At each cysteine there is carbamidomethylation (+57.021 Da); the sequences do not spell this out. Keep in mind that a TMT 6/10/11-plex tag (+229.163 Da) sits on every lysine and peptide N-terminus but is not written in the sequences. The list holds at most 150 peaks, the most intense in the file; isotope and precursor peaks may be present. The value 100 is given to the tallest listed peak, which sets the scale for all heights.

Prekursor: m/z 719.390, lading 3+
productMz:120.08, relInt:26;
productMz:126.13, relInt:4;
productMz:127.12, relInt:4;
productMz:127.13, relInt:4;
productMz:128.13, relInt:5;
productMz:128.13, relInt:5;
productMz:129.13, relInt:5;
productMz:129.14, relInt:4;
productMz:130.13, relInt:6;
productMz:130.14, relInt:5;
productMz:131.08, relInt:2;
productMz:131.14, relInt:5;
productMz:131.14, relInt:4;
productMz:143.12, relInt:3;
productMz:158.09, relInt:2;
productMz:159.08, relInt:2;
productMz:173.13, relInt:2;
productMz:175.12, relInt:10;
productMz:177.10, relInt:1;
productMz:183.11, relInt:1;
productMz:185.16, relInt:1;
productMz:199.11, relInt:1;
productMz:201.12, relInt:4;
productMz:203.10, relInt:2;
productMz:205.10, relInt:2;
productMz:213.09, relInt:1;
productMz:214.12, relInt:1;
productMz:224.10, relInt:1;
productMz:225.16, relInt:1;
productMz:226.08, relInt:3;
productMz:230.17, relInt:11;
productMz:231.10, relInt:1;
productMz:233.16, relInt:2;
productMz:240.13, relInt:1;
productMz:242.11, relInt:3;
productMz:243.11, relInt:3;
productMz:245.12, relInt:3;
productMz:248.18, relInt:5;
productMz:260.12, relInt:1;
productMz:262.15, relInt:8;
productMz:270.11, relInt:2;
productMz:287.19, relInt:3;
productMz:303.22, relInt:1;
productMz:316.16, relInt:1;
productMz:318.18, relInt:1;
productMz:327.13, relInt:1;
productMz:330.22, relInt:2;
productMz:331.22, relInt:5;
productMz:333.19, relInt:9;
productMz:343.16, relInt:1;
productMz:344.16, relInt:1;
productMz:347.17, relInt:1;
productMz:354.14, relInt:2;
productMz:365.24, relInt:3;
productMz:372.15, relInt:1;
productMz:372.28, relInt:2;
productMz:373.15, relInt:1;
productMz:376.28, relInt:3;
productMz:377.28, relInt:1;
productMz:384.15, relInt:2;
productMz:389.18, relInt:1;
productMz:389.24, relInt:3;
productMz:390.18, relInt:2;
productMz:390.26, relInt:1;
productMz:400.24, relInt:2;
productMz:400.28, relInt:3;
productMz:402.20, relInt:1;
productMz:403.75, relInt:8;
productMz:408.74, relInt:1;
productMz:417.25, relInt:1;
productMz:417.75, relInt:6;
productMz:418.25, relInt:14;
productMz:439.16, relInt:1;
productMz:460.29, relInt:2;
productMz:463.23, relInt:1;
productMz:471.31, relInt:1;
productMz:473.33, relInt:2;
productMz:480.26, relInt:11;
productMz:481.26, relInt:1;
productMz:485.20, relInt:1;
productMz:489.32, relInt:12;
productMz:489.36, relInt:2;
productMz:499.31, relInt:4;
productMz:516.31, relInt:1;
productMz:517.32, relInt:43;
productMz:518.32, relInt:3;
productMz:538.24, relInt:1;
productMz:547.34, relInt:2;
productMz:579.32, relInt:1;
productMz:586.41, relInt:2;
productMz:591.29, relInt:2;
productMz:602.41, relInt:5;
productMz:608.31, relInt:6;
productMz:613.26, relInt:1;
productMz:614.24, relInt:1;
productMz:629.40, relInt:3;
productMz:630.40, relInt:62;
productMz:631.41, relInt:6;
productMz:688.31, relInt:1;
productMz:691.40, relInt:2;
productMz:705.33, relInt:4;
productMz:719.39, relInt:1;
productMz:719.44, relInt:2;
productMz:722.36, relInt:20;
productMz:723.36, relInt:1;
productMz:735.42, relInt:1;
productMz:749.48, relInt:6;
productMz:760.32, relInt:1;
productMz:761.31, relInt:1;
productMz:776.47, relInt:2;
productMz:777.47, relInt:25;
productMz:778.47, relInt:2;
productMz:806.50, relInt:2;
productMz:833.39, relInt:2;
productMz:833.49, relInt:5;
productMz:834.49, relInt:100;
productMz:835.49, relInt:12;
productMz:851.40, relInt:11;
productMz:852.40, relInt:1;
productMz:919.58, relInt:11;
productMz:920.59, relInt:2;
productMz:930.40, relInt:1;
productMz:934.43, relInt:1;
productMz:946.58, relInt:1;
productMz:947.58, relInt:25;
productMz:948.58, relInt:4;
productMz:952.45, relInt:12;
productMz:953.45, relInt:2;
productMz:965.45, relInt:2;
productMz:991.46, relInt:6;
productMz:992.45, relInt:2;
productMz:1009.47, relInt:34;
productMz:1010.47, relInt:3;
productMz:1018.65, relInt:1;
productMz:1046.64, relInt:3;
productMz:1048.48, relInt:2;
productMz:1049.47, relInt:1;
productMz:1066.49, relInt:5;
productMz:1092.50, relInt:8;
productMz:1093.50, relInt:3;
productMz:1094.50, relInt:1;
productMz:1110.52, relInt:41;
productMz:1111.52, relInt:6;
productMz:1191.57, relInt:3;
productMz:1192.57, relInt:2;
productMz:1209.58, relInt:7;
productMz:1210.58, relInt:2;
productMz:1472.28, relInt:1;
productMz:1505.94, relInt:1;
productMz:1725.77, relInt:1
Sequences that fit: {"TSVLFGLVTGTENQFASR": 0.99}
Modified residues: only the fixed ones | Elemental formula: C93[13C]4H155N24[15N]O30 | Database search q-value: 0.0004 | Precursor neutral mass: 2155.148 Da | Order not fixed by the main ion series: none
Assigned peaks:
- b6+, 834.49
- b4+, 630.40
- b3+, 517.32
- y10+, 1110.52
- y9+, 1009.47
- immonium F, 120.08
- b7+, 947.58
- b5+, 777.47
- y6+, 722.36
- b2+, 418.25
- a3+, 489.32
- b6+ isotope, 835.49
- y8+, 952.45
- tag ion, 230.17
- a7+, 919.58
- y4+, 480.26
- y7+, 851.40
- y1+, 175.12
- y3+, 333.19
- y2+, 262.15
- y10-H2O+, 1092.50
- y11+, 1209.58
- tag reporter, 130.13
- a5+, 749.48
- y10+ isotope, 1111.52
- y9-H2O+, 991.46
- y5+, 608.31
- b4+ isotope, 631.41
- tag reporter, 128.13
- tag reporter, 130.14
- a4+, 602.41
- tag reporter, 128.13
- b1+, 331.22
- tag reporter, 129.13
- tag reporter, 131.14
- tag reporter, 127.12
- tag reporter, 126.13
- b7+ isotope, 948.58
- tag reporter, 131.14
- tag reporter, 129.14
- b3-H2O+, 499.31
- y6-NH3+, 705.33
- int. VT, 201.12
- tag reporter, 127.13
- y9+ isotope, 1010.47
- b3+ isotope, 518.32
- b8+, 1046.64
- int. NQ, 243.11
- y11-H2O+, 1191.57
- int. TGT-H2O, 242.11
- y2-NH3+, 245.12
- y9-NH3+, 992.45
- int. FG, 205.10
- b5+ isotope, 778.47
- y1-NH3+, 158.09
- int. NQF, 390.18
- a6+, 806.50
- int. ENQ-H2O, 354.14
- y11+ isotope, 1210.58
- y7-H2O+, 833.39
- int. TG, 159.08
- a7+ isotope, 920.59
- y5-NH3+, 591.29
- y8+ isotope, 953.45
- int. VT-CO, 173.13
- b2-H2O+, 400.24
- y11-H2O+ isotope, 1192.57
- int. TE-CO, 203.10
- int. TG-CO, 131.08
- int. LFG, 318.18
- int. VT-H2O, 183.11
- y6+ isotope, 723.36
- y4-NH3+, 463.23
- int. TE-H2O, 213.09
- parent+++, 719.39
- int. FG-CO, 177.10
- y3-NH3+, 316.16
- a2+, 390.26
- a1+, 303.22
- y8-H2O+, 934.43
- int. VLFG, 417.25
- y7+ isotope, 852.40
- a8+, 1018.65
- int. QFA, 347.17
- y4+ isotope, 481.26
- int. TGT, 260.12
- int. TE, 231.10
- int. ENQ, 372.15

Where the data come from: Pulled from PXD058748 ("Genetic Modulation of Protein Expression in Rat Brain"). Organism: Rattus norvegicus. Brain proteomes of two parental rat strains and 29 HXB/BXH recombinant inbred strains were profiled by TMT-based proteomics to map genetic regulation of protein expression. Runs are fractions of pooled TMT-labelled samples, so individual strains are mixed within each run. Recorded for this sample: material: whole brain. The sample was digested using trypsin. Precursors were fragmented using HCD; instrument: Orbitrap Fusion.